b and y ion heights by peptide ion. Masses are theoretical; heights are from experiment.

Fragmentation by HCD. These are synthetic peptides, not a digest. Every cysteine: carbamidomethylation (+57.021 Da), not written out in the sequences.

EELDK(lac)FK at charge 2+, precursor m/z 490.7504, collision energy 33
147.113	76% [y1]
259.092	16% [b2]
294.181	82% [y2]
305.166	9% [y4(2+)]
361.708	4% [y5(2+)]
494.297	75% [y3]
609.324	100% [y4]
722.408	49% [y5]
851.451	8% [y6]

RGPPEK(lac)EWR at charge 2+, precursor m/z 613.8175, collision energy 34
175.119	36% [y1]
214.130	9% [b2]
311.183	1% [b3]
361.198	100% [y2]
369.201	3% [b6(2+)]
408.235	1% [b4]
433.722	2% [b7(2+)]
458.730	2% [y6(2+)]
490.241	2% [y3]
507.256	14% [y7(2+)]
526.762	3% [b8(2+)]
535.767	1% [y8(2+)]
537.278	20% [b5]
690.357	17% [y4]
737.394	15% [b6]
819.400	2% [y5]
866.437	98% [b7]
916.452	15% [y6]
1013.505	29% [y7]
1052.516	18% [b8]
1070.526	47% [y8]

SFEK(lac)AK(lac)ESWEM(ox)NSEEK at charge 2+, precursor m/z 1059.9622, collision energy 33
147.113	100% [y1]
235.108	80% [b2]
276.155	42% [y2]
364.150	33% [b3]
405.198	24% [y3]
492.230	54% [y4]
564.266	36% [b4]
606.273	53% [y5]
635.304	20% [b5]
753.308	75% [y6]
882.351	34% [y7]
1068.430	35% [y8]
1155.462	58% [y9]
1284.505	46% [y10]
1484.621	21% [y11]
1555.658	19% [y12]

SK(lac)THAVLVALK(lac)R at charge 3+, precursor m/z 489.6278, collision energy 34
175.119	29% [y1]
244.663	4% [y3(2+)]
263.635	8% [b4(2+)]
280.182	2% [y4(2+)]
288.155	4% [b2]
299.153	17% [b5(2+)]
348.687	10% [b6(2+)]
375.235	19% [y2]
386.258	1% [y6(2+)]
389.203	2% [b3]
405.229	2% [b7(2+)]
488.319	36% [y3]
526.262	16% [b4]
559.356	100% [y4]
597.299	39% [b5]
658.425	46% [y5]
696.367	46% [b6]
771.509	21% [y6]
809.452	30% [b7]
870.577	5% [y7]
908.520	3% [b8]
941.614	6% [y8]

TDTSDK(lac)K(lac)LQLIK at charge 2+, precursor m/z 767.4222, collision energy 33
147.113	86% [y1]
217.082	100% [b2]
260.197	50% [y2]
318.130	20% [b3]
373.281	37% [y3]
501.340	43% [y4]
520.189	5% [b5]
614.424	53% [y5]
720.305	6% [b6]
814.540	63% [y6]
920.421	6% [b7]
1014.656	34% [y7]
1033.505	5% [b8]
1129.683	48% [y8]
1216.715	52% [y9]
1317.762	18% [y10]